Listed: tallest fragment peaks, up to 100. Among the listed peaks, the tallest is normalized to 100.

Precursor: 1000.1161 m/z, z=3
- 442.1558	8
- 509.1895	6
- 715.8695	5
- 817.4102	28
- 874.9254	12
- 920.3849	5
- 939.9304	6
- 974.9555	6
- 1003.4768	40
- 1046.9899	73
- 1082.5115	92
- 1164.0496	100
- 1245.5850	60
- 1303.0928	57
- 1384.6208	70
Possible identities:
- MVYDYYASGAEDQWTLQENRNAFAR, 0.90
Formula: C132H188N36O43S; Precursor mass error: -2.9 ppm; Observed mass: 2997.326 Da
Peak assignments: 817.41 (y13 2+); 874.93 (y14 2+); 974.96 (y16 2+); 1003.48 (y17 2+); 1046.99 (y18 2+); 1082.51 (y19 2+); 1164.05 (y20 2+); 1245.59 (y21 2+); 1303.09 (y22 2+); 1384.62 (y23 2+)

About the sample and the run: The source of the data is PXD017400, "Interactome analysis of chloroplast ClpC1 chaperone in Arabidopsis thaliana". Material from Arabidopsis thaliana was analysed. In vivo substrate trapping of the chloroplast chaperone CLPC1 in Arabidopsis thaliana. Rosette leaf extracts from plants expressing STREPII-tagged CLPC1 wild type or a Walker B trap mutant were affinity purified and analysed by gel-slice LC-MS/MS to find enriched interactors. Cleavage enzyme: trypsin. The mass spectrometer was Q Exactive.